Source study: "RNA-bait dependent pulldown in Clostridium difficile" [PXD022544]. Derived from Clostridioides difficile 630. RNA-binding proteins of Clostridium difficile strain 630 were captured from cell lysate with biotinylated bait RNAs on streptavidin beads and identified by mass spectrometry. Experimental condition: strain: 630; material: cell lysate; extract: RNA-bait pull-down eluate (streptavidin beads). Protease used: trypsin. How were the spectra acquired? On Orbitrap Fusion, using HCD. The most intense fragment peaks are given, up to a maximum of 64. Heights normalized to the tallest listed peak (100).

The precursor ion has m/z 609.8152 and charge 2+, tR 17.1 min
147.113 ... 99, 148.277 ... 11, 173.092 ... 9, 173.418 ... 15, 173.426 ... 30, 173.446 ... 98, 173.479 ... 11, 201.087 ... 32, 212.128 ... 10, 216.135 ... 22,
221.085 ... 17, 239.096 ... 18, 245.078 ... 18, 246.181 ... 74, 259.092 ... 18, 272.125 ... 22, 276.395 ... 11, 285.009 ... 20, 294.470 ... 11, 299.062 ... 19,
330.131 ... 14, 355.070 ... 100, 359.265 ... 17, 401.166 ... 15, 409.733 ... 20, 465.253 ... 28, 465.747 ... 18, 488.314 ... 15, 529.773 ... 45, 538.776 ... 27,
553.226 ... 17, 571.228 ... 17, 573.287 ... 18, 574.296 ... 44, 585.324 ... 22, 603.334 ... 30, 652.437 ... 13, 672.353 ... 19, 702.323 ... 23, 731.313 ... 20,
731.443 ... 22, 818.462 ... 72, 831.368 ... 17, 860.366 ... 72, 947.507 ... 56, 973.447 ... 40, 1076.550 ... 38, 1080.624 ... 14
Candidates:
- AAEESKDEIVK: firm, 99%
Modified residues: none | Formula: C51H87N13O21 | Calculated monoisotopic mass: 1217.6139 Da | Precursor error: +1.6 ppm | Cleavages seen: 9 of 10 | Neutral mass: 1217.616 Da
Labelled peaks: 147.113 (y1); 246.181 (y2); 359.265 (y3); 488.314 (y4); 603.334 (y5); 818.462 (y7); 409.733 (y7++); 947.507 (y8); 1076.550 (y9); 538.776 (y9++); 574.296 (y10++); 272.125 (b3); 401.166 (b4); 731.313 (b7); 860.366 (b8); 973.447 (b9); 585.324 (y5-H2O); 465.253 (y8-H2O++); 465.747 (y8-NH3++); 529.773 (y9-H2O++); 173.092 (int. AE-CO); 201.087 (int. AE); 216.135 (int. SK); 245.078 (int. DE); 259.092 (int. EE); 330.131 (int. AEE)